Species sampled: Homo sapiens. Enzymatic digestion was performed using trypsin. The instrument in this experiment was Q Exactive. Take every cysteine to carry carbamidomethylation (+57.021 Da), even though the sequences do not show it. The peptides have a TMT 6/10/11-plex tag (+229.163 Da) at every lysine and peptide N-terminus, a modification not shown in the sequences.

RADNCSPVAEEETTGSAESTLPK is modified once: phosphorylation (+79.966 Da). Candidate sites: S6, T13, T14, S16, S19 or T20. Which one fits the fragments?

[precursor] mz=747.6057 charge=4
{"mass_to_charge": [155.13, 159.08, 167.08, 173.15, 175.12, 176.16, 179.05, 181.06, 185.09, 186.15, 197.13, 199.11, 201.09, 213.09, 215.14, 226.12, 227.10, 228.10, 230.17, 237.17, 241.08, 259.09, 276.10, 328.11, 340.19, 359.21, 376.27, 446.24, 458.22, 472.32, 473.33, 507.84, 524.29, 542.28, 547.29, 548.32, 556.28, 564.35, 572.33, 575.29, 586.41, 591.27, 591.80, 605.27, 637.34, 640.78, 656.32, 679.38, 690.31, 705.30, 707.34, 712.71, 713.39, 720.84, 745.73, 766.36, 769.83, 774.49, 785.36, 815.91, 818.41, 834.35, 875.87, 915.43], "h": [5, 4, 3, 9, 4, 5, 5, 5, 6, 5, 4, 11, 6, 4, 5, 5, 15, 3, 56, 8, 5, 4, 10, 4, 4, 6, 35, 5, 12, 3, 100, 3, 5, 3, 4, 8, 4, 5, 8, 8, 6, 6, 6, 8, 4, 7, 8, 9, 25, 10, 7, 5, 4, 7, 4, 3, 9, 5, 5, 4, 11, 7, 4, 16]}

The ions b(8)²⁺ at 605.27, b(10)²⁺ at 705.30 and b(11)²⁺ at 769.83 fit S6 and not T13. There is a fit between b(8)²⁺ at 605.27, b(10)²⁺ at 705.30 and b(11)²⁺ at 769.83 and S6, and none between b(8)²⁺ at 605.27, b(10)²⁺ at 705.30 and b(11)²⁺ at 769.83 and T14. b(8)²⁺ at 605.27, b(10)²⁺ at 705.30 and b(11)²⁺ at 769.83: consistent with S6, not with S16. Position of the modification: S6. Written out: RADNCS[Phospho]PVAEEETTGSAESTLPK.

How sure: 99%
Peak identities:
int. TG 159.08
int. PV 197.13
int. AE 201.09
int. TL 215.14
intact tag 230.17
y(2)²⁺ 237.17
int. EE-H2O 241.08
int. EE 259.09
y(1) 376.27
b(6)-H3PO4²⁺ 458.22
y(2) 473.33
b(8)-H3PO4²⁺ 556.28
b(3) 572.33
y(3) 586.41
b(9)-H3PO4²⁺ 591.80
b(8)²⁺ 605.27
b(9)²⁺ 640.78
b(10)-H3PO4²⁺ 656.32
b(10)²⁺ 705.30
b(11)-H3PO4²⁺ 720.84
b(11)²⁺ 769.83
y(5) 774.49
b(12)-H3PO4²⁺ 785.36
b(12)²⁺ 834.35
b(13)-H2O²⁺ 875.87
b(6)-H3PO4 915.43